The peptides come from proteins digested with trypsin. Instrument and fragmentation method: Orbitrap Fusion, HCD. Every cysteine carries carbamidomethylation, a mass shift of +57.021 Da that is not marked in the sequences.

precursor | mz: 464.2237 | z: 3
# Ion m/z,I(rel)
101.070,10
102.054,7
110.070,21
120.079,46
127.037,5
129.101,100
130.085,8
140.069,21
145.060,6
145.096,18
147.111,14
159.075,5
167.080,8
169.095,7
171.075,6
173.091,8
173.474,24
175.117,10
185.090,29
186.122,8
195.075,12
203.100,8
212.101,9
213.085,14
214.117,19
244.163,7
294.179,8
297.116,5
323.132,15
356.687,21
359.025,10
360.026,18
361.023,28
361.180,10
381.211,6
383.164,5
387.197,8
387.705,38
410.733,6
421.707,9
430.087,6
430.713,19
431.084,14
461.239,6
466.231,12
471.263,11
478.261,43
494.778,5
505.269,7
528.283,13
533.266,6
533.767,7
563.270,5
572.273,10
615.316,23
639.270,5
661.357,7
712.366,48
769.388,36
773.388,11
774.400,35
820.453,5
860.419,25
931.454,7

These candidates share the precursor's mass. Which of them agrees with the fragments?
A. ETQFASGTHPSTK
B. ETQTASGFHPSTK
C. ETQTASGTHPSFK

C
The b and y ions that match come to 1 for A, 7 for B and 11 for C.

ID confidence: secure, 99%
Peak identities: 147.111 -> y1, 294.179 -> y2, 381.211 -> y3, 478.261 -> y4, 615.316 -> y5, 773.388 -> y7, 387.197 -> y7²⁺, 860.419 -> y8, 430.713 -> y8²⁺, 931.454 -> y9, 466.231 -> y9²⁺, 129.101 -> y1-H2O, 130.085 -> y1-NH3, 461.239 -> y4-NH3, 421.707 -> y8-H2O²⁺, 572.273 -> y11-NH3²⁺, 213.085 -> b2-H2O, 102.054 -> a1, 203.100 -> a2, 383.164 -> internal SGTH, 101.070 -> immonium Q, 110.070 -> immonium H, 120.079 -> immonium F